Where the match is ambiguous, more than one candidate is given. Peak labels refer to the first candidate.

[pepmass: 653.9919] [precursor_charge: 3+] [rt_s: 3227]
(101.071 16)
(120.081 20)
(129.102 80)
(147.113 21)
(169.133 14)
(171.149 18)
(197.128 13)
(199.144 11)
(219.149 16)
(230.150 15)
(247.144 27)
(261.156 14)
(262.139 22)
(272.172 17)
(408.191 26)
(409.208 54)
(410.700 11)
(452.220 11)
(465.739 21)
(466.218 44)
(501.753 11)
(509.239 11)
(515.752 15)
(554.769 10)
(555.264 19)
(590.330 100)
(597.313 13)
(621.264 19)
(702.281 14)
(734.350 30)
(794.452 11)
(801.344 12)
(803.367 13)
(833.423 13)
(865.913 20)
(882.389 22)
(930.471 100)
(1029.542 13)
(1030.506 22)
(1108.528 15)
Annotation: y8 930.471 | b8^2+ 466.218 | y6 734.350 | y8^2+ 465.739 | y15^2+ 865.913 | y5 621.264 | imm(Q) 101.071 | b2 230.150 | b9^2+ 515.752 | y7 833.423 | b7 803.367 | y9 1029.542
Leading candidate: TKADYSHQVPVIMDEAR
Confidence: 90%
Next best: nothing close
PTMs: none
Monoisotopic mass: 1958.9520 Da
Backbone bonds with an ion: 7 of 16
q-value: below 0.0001
Precursor neutral mass: 1958.954 Da
Stretches of unproven order: T1-K2, A3-H7, M13-R17

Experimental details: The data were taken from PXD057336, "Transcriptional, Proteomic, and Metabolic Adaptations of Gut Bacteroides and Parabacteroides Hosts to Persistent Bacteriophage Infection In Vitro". Proteolysis was carried out with trypsin. Which instrument and fragmentation? Orbitrap Exploris 480 and HCD.